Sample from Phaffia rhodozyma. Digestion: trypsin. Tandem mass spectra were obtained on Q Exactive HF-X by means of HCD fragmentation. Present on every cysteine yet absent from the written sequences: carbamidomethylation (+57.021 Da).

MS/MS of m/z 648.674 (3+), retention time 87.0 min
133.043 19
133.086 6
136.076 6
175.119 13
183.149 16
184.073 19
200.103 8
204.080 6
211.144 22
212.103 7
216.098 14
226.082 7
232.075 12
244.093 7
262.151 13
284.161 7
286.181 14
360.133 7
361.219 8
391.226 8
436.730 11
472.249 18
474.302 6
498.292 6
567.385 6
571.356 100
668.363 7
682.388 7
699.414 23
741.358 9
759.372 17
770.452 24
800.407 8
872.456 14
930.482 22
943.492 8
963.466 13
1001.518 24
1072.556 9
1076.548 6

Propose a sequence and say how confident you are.
1) TPSVLTCLAACAQPLVSR (99%)

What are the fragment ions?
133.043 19 immonium C(cam)
133.086 6 ?
136.076 6 ?
175.119 13 y1
183.149 16 internal PL-CO
184.073 19 ?
200.103 8 internal AQ
204.080 6 internal AC-CO
211.144 22 internal PL
212.103 7 ?
216.098 14 ?
226.082 7 ?
232.075 12 internal AC
244.093 7 ?
262.151 13 y2
284.161 7 internal PSV
286.181 14 y5²⁺
360.133 7 internal CAQ
361.219 8 y3
391.226 8 ?
436.730 11 ?
472.249 18 ?
474.302 6 y4
498.292 6 b5
567.385 6 ?
571.356 100 y5
668.363 7 ?
682.388 7 y6-NH3
699.414 23 y6
741.358 9 b7-H2O
759.372 17 b7
770.452 24 y7
800.407 8 ?
872.456 14 b8
930.482 22 y8
943.492 8 b9
963.466 13 ?
1001.518 24 y9
1072.556 9 y10
1076.548 6 ?

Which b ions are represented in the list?
b5, b7, b8 and b9.

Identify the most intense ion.
Assignment for m/z 571.356: y5, i.e. the last 5 residues (PLVSR), charge 1+.